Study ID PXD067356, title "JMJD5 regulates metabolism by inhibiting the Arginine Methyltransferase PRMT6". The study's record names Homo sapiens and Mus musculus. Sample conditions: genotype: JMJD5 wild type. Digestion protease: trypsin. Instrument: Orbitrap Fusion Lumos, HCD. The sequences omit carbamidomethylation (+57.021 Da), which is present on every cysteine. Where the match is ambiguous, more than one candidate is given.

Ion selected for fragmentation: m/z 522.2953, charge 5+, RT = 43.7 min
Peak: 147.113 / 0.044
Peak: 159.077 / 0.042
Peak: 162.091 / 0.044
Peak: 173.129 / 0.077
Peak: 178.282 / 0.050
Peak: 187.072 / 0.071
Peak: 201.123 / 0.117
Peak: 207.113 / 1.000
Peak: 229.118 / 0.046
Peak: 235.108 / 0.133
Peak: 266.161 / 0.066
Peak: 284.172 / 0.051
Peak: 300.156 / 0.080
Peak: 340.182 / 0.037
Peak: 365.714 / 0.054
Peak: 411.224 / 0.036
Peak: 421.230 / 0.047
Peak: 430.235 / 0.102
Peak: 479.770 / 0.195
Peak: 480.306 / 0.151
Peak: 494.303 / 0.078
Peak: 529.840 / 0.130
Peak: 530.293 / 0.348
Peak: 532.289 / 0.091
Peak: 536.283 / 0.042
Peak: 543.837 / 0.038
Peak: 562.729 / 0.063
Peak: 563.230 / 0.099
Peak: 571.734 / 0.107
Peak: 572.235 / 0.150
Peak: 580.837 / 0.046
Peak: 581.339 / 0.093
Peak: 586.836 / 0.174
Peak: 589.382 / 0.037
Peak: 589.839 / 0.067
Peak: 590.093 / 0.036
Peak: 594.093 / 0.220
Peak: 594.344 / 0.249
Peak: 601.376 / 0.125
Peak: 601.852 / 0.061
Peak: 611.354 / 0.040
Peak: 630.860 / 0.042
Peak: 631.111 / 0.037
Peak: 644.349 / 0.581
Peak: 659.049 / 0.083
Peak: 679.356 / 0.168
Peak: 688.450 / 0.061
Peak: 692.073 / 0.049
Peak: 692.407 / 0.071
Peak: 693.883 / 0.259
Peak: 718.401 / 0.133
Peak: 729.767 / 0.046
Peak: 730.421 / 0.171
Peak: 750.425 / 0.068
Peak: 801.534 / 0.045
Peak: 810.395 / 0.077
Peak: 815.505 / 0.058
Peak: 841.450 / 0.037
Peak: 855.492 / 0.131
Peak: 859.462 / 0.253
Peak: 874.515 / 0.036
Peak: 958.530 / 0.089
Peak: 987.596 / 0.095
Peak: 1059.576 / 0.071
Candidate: SFGELVHKPLLVDLTVEEGQRLK (near certain)
Modifications: none
Formula: C118H195N31O35
Monoisotopic mass: 2606.4432 Da
Intensity explained: 65%
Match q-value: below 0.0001
Precursor neutral mass: 2606.440 Da
Explained peaks: 147.113 is y1, 601.376 is y5, 730.421 is y6, 365.714 is y6^2, 859.462 is y7, 430.235 is y7^2, 958.530 is y8, 479.770 is y8^2, 1059.576 is y9, 530.293 is y9^2, 586.836 is y10^2, 644.349 is y11^2, 693.883 is y12^2, 750.425 is y13^2, 855.492 is y15^2, 659.049 is y17^3, 692.073 is y18^3, 729.767 is y19^3, 235.108 is b2, 611.354 is b11^2, 718.401 is b13^2, 841.450 is y7-H2O, 421.230 is y7-H2O^2, 207.113 is a2, 159.077 is int GE-CO, 173.129 is int TV-CO, 187.072 is int GE, 201.123 is int TV, 229.118 is int DL, 266.161 is int HK, 300.156 is int GEL, 692.407 is y18^3 13C